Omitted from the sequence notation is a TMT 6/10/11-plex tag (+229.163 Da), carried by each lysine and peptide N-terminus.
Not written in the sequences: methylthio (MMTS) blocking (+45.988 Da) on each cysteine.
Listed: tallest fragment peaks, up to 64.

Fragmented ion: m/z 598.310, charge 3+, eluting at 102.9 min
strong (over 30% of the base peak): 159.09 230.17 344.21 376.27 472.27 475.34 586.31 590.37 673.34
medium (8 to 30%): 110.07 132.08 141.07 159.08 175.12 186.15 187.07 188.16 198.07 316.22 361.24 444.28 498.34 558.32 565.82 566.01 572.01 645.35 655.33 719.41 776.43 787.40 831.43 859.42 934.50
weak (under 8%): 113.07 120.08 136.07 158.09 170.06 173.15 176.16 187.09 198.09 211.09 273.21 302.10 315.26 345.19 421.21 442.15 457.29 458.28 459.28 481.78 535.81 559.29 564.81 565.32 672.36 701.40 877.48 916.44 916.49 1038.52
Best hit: NQNSWGTGEDVK
How sure: confident, 99%
Next best: n/a
Modified residues: only the fixed ones; Theoretical neutral mass: 1791.9157 Da; Intensity explained: 72%; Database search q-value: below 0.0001; Observed mass: 1791.908 Da; Order taken from the database: none
Peak assignments: 376.27 y1; 475.34 y2; 590.37 y3; 719.41 y4; 776.43 y5; 877.48 y6; 934.50 y7; 344.21 b1; 472.27 b2; 586.31 b3; 673.34 b4; 859.42 b5; 916.44 b6; 701.40 y4-18; 916.49 y7-18; 655.33 b4-18; 316.22 a1; 444.28 a2; 558.32 a3; 645.35 a4; 831.43 a5; 141.07 int(GT-18); 159.08 int(GT); 187.07 int(GE); 302.10 int(GED); 159.09 Imm-W; 230.17 intact tag

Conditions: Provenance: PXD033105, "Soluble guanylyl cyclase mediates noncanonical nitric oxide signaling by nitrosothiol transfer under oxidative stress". The study covers Mus musculus and Rattus norvegicus. The study asks how soluble guanylyl cyclase (GC1) alpha subunit transfers nitrosothiols to other proteins (transnitrosation) under oxidative stress, including to oxidized thioredoxin 1 and RhoA. Cysteine S-nitrosation targets were identified by TMT-labelled quantitative proteomics with biotin-switch enrichment of modified peptides. Protein cleavage by trypsin. Measurements were performed with Q Exactive HF as the instrument.